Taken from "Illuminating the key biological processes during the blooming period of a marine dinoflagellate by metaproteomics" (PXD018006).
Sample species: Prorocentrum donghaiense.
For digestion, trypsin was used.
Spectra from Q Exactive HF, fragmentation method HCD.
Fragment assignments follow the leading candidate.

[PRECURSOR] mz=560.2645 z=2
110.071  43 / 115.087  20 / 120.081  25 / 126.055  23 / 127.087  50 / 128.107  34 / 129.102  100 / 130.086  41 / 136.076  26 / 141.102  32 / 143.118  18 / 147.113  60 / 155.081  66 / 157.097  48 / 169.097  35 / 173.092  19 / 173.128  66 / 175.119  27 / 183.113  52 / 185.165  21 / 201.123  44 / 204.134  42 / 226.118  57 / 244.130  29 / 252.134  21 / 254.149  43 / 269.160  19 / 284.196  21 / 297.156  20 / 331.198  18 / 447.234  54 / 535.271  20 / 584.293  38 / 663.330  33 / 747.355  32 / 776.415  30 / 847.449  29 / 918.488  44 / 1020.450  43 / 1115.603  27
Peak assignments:
147.113 → y1 +K
204.134 → y2 +G
447.234 → y4 +GW
584.293 → y5 +H
747.355 → y6 +Y
1020.450 → y9 +GSE
157.097 → b2 +VG
244.130 → b3 +S
130.086 → y1-NH3
226.118 → b3-H2O
129.102 → a2
110.071 → immonium H
136.076 → immonium Y
Likeliest peptide: VGSEYHGWGK [99%]
Elemental formula: C51H70N14O15; Calculated monoisotopic mass: 1118.5145 Da; Error: -0.1 ppm; Bond coverage: 8 of 9; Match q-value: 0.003; From protein: Chlorophyll a-b binding protein, chloroplastic (PCOR1329_LOCUS26622, A0ABN9S5I1); Residues: 94-103; Precursor neutral mass: 1118.514 Da; Peptide ends: one end was not made by the enzyme; Residues the ladder does not order: G7-W8